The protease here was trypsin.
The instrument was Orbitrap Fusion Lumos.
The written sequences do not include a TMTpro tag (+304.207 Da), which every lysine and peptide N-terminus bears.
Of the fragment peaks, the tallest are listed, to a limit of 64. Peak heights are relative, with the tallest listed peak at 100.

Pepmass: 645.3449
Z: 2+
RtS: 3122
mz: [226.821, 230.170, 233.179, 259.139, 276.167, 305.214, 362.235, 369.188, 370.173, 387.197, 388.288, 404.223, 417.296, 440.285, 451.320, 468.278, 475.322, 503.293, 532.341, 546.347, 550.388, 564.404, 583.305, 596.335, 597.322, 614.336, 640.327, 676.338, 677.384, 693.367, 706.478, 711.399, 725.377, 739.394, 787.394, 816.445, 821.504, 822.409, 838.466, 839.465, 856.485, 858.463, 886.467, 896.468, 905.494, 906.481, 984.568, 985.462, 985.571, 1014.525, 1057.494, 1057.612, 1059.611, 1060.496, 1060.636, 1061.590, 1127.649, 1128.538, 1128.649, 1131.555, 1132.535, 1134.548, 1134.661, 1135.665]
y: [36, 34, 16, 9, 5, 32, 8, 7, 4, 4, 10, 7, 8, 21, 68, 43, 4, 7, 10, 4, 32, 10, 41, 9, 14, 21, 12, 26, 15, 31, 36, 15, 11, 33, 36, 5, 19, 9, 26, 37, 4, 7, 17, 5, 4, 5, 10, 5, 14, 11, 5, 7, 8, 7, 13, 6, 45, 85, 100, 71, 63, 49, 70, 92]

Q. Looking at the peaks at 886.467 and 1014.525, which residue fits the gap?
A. A residue mass of 128.059, that of glutamine (Q), matches the observed gap of 128.058.

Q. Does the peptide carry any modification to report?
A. Yes. Reportable: oxidation to kynurenine on W3.

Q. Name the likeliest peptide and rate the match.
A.
#1 YEW(kyn)VQTR	90%

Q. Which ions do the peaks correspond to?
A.
  259.139 y2-NH3
  276.167 y2
  305.214 tag ion
  387.197 y3-NH3
  404.223 y3
  440.285 a1
  468.278 b1
  503.293 y4
  597.322 b2
  676.338 y5-NH3
  693.367 y5
  787.394 b3
  822.409 y6
  858.463 a4
  886.467 b4
  1014.525 b5

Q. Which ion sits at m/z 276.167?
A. The signal at m/z 276.167 is annotated y2: the last 2 residues (TR), charge 1+.